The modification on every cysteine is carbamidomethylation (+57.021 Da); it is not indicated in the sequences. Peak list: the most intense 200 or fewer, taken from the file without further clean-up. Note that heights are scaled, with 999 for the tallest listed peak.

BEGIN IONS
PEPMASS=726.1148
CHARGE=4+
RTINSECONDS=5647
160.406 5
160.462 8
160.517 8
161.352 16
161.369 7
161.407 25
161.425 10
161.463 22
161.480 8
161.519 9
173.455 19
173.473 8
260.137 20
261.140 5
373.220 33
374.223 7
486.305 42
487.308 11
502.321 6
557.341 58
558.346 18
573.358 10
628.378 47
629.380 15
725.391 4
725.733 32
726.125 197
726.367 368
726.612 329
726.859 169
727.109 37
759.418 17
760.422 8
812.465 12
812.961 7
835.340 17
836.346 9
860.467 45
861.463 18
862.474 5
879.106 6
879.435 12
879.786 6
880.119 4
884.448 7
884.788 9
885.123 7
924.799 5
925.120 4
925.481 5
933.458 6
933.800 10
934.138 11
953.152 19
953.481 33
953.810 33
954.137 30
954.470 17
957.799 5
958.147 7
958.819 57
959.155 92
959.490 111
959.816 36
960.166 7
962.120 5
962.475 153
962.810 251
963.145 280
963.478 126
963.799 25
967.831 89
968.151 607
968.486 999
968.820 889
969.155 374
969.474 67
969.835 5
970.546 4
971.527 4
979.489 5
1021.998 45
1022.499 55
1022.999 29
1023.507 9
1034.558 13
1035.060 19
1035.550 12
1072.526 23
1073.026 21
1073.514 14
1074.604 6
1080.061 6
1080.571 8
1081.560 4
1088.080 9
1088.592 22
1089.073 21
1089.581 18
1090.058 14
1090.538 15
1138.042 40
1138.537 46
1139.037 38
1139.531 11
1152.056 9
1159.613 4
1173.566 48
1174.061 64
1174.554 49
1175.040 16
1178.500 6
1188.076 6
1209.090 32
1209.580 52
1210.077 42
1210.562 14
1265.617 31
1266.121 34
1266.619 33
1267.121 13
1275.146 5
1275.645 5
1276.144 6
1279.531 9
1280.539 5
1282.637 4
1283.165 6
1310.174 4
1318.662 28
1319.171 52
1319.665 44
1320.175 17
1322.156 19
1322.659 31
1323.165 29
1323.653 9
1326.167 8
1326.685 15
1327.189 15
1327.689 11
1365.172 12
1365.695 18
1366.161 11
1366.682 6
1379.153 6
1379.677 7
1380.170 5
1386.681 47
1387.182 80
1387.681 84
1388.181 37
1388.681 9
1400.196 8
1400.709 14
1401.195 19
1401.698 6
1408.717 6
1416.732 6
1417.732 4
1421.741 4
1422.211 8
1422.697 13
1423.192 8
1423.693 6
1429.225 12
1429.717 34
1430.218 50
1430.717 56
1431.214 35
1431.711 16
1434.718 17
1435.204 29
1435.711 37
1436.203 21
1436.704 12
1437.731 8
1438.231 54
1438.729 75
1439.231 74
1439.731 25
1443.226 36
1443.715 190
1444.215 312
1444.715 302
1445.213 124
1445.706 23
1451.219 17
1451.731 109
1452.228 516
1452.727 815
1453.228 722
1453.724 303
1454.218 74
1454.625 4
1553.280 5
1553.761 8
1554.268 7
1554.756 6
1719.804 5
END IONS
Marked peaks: 502.321: y4 | 573.358: y5 +A | 260.137: z2 +EK | 373.220: z3 +L | 486.305: z4 +L | 557.341: z5 +A | 628.378: z6 +A | 759.418: z7 +M | 860.467: z8 +T | 812.465: z15++ | 970.546: z18++ +SQT | 1034.558: z20++ +GA | 1159.613: z22++ +SY | 879.106: z25+++ +STE | 933.458: z26+++ +Y | 835.340: c7 | 1178.500: c11 | 1279.531: c12 +T | 1021.998: c19++ | 1072.526: c20++ +T | 1138.042: c21++ +M | 1173.566: c22++ +A | 1209.090: c23++ +A | 1265.617: c24++ +L | 1322.156: c25++ +L | 1386.681: c26++ +E | 924.799: c26+++ | 558.346: z5+H | 760.422: z7+H | 1451.219: p++ | 261.140: z2 iso1 | 374.223: z3 iso1 | 487.308: z4 iso1 | 629.380: z6 iso1 | 812.961: z15++ iso1 | 836.346: c7 iso1 | 879.435: z25+++ iso1 | 933.800: z26+++ iso1 | 934.138: z26+++ iso2 | 1022.499: c19++ iso1 | 1022.999: c19++ iso2 | 1023.507: c19++ iso3 | 1035.060: z20++ iso1 | 1073.026: c20++ iso1 | 1138.537: c21++ iso1 | 1139.037: c21++ iso2 | 1139.531: c21++ iso3 | 1174.061: c22++ iso1 | 1174.554: c22++ iso2 | 1266.121: c24++ iso1 | 1266.619: c24++ iso2 | 1267.121: c24++ iso3 | 1280.539: c12 iso1 | 1322.659: c25++ iso1 | 1323.165: c25++ iso2 | 1387.182: c26++ iso1 | 1387.681: c26++ iso2 | 1388.181: c26++ iso3
Proposed peptide: SYSTESYGASQTRPVSARPTMAALLEK [99%]
PTMs: none
Formula: C124H201N35O43S
Calculated mass: 2900.4338 Da
Precursor mass error: -1.3 ppm
Share of listed intensity explained: 12%
Cleavages seen: 15 of 26
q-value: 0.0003
Protein match: Leucine-rich repeat-containing protein 7 (Lrrc7, Q80TE7)
Residues: 1204-1230
Protein's organism: Mus musculus
Precursor neutral mass: 2900.430 Da
Order not shown by the fragments: S3-E5, S6-Y7, G8-A9, S10-Q11, R13-P19

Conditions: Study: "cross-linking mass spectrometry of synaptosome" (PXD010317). Sample source (organism): Mus musculus. Digestion was done with trypsin. Run on LTQ Orbitrap Elite, fragmented with ETD.